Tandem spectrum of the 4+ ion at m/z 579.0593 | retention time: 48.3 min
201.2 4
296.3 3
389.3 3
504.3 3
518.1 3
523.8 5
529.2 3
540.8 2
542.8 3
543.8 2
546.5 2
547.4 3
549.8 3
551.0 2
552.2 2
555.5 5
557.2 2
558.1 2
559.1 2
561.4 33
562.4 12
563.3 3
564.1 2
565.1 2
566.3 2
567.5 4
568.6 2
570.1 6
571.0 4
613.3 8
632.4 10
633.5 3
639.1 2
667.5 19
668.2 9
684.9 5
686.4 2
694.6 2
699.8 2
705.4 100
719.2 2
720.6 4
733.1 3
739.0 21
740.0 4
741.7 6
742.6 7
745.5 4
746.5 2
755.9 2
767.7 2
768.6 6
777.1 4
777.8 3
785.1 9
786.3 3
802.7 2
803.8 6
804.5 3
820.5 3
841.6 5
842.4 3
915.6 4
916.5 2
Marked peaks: b2 = 201.2, b3-H2O = 296.3, y3 = 389.3, y4 = 504.3, y5 = 561.4, y5 iso1 = 562.4, y6 = 632.4, y6 iso1 = 633.5, y18(3+) = 667.5, y19(3+) = 705.4, y20(3+) = 739.0, y7 = 745.5, b14(2+) = 785.1, b15(2+) = 841.6
Candidate: VTLYSEAQHKDPAQLAGDITR
How sure: 99%
Modifications: none; Elemental formula: C100H161N29O34; Theoretical neutral mass: 2312.1761 Da; Cleavages seen: 8 of 20; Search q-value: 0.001; Precursor neutral mass: 2312.208 Da; Order not fixed by the main ion series: Y4-Q14, I19-R21

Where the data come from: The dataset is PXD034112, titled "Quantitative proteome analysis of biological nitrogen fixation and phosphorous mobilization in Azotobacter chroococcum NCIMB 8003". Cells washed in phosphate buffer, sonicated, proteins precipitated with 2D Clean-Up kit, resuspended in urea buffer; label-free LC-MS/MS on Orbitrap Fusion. Sample conditions: organism: Azotobacter chroococcum; strain: NCIMB 8003; material: cells. Peptides were produced with trypsin as the protease. The instrument in this experiment was Orbitrap Fusion; ions were fragmented by CID. Fragments were measured at unit resolution, so match them within 0.5 m/z.